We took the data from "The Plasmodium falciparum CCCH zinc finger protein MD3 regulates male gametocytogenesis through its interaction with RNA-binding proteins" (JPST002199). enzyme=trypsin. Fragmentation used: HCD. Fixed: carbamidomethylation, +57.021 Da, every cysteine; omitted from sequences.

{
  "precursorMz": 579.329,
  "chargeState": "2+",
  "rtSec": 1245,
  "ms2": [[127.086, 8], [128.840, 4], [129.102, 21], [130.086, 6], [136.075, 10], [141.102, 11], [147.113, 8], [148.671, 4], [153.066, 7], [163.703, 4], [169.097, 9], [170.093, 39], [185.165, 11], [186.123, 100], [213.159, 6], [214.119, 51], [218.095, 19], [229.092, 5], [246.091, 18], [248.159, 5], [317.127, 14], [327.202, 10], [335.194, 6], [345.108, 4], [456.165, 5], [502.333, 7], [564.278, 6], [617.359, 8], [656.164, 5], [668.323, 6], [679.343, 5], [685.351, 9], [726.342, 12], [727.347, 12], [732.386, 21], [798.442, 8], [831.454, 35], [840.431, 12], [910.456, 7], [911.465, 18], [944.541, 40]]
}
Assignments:
mz,ion
147.113,y(1)
502.333,y(4)
617.359,y(5)
732.386,y(6)
831.454,y(7)
944.541,y(8)
214.119,b(2)
327.202,b(3)
129.102,y(1)-H2O
130.086,y(1)-NH3
186.123,a(2)
185.165,int VI-CO
213.159,int VI
Putative IDs:
1. NVIVDDNKLK	0.99
Modifications: none | Elemental formula: C50H88N14O17 | Intensity explained: 55% | Cleavages seen: 6 of 9 | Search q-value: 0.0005
Apparently also in the isolation window: NMALYNNSTK, charge 2, m/z 578.28; its peaks: b(2) 246.091, y(2) 248.159, b(3) 317.127, y(3) 335.194, y(6) 726.342, y(8) 910.456